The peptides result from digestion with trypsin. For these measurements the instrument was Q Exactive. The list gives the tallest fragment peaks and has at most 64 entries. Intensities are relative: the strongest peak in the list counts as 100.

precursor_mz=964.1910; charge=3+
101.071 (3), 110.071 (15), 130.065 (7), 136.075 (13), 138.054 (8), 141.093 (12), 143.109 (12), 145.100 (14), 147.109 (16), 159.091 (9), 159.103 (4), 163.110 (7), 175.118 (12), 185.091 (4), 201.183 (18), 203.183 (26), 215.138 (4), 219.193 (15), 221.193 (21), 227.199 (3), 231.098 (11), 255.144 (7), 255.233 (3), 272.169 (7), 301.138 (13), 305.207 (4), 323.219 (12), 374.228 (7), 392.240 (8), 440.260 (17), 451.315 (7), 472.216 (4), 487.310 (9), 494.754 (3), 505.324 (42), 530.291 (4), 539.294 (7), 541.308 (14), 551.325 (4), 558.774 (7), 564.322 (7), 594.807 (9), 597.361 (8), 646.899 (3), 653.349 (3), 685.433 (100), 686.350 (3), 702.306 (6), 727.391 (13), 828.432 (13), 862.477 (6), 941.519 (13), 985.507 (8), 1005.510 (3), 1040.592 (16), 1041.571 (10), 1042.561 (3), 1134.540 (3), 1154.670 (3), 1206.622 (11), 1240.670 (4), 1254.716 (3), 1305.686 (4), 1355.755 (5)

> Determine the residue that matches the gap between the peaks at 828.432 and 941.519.
The residue mass of leucine or isoleucine (L/I) is 113.084, which matches the gap of 113.087.

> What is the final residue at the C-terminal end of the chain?
R (arginine).

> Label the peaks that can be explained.
y1 (175.12) | y2 (272.17) | y4 (440.26) | y5 (541.31) | y6 (727.39) | y7 (828.43) | y8 (941.52) | y9 (1040.59) | y11 (1254.72) | y12 (1355.76) | b1 (392.24) | b2 (505.32) | b8 (1206.62) | b9 (1305.69) | y2-NH3 (255.14) | b2-H2O (487.31) | internal PPYN (472.22) | internal PPYNTE (702.31) | immonium Y (136.08) | immonium W (159.09)

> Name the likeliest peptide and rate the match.
- (itraq8)-SIPPYNTEVTETTIVITWTPAPR - 99%

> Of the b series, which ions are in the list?
b1, b2, b8 and b9.